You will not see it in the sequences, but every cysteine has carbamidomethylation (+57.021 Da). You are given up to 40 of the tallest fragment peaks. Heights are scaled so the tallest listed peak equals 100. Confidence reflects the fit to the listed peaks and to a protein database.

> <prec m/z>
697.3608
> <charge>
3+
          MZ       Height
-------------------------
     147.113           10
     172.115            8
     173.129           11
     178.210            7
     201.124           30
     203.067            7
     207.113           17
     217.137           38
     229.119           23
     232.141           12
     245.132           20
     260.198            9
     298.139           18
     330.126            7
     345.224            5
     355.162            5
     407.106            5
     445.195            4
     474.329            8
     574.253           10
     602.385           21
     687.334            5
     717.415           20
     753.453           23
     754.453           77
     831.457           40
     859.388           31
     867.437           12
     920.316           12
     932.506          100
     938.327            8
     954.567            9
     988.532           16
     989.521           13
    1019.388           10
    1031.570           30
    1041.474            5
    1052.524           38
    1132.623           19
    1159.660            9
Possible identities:
* MLVDDIGDVTVTNDGATILK	99%
Mass error: -0.3 ppm; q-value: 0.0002; Neutral mass: 2089.061 Da; Stretches of unproven order: M1-L2, V3-D5, G7-D8, G15-A16, T17-I18
Fragment ions: y9 932.506, y8 831.457, a2 217.137, b8 859.388, internal VT 201.124, y10 1031.570, internal DI 229.119, y6 602.385, b2 245.132, y7 717.415, y11 1132.623, internal VT-CO 173.129, b5 574.253, y1 147.113, y2 260.198, y4 474.329, b6 687.334

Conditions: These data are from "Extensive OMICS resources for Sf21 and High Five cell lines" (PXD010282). Species in the dataset: Spodoptera frugiperda and Trichoplusia ni. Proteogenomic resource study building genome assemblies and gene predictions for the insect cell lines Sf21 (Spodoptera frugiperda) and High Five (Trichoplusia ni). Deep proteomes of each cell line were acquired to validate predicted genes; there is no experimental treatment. Recorded for this sample: strain: High Five; material: cells; extract: tryptic peptides, high pH reversed-phase prefractionated; method: MaxQuant Andromeda peak list, HCD FTMS. Protease: trypsin. Processing: isotope clusters collapsed and converted to charge 1; other peaks left as measured.